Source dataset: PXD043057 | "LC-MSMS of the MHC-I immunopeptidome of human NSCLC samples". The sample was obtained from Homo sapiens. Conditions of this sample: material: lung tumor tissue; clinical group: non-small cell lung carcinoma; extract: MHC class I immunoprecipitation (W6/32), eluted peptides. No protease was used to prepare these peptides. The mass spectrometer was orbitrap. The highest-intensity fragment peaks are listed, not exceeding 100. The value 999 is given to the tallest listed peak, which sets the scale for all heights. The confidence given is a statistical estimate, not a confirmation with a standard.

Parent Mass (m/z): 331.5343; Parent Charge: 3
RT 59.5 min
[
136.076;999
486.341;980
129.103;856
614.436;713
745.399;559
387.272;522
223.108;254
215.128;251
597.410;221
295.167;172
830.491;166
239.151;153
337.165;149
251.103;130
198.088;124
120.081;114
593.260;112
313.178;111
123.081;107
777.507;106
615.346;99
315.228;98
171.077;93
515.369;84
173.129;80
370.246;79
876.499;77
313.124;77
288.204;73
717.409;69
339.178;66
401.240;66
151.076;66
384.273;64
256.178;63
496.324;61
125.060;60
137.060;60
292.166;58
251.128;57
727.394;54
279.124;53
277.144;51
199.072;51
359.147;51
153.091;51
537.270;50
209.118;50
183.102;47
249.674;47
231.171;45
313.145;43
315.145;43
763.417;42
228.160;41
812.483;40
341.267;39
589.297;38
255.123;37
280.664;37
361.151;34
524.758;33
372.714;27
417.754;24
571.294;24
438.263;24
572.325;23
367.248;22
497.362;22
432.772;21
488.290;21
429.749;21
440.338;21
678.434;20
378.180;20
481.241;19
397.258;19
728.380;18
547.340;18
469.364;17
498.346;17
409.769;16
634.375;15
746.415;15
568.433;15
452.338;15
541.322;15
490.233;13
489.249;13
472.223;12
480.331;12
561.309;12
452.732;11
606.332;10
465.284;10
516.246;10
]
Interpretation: QSYKVRLV (secure, 99%)
PTMs: none | Formula: C45H77N13O12 | Cleavages seen: 7 of 7 | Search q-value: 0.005 | Neutral mass: 991.581 Da | Order not fixed by the main ion series: none
Interpreted peaks: 136.076 -> immonium Y; 486.341 -> y4; 614.436 -> y5; 745.399 -> b6-NH3; 387.272 -> y3; 223.108 -> int. SY-CO; 597.410 -> y5-NH3; 251.103 -> int. SY; 198.088 -> b2-H2O; 777.507 -> y6; 370.246 -> y3-NH3; 384.273 -> int. KVR; 256.178 -> int. VR; 292.166 -> int. YK; 199.072 -> b2-NH3; 231.171 -> y2; 589.297 -> b5-NH3; 361.151 -> b3-H2O; 372.714 -> b6-H2O++; 438.263 -> b7++; 497.362 -> int. KVRL; 432.772 -> y7++; 429.749 -> b7-NH3++; 547.340 -> int. YKVR; 490.233 -> b4-NH3; 489.249 -> b4-H2O; 606.332 -> b5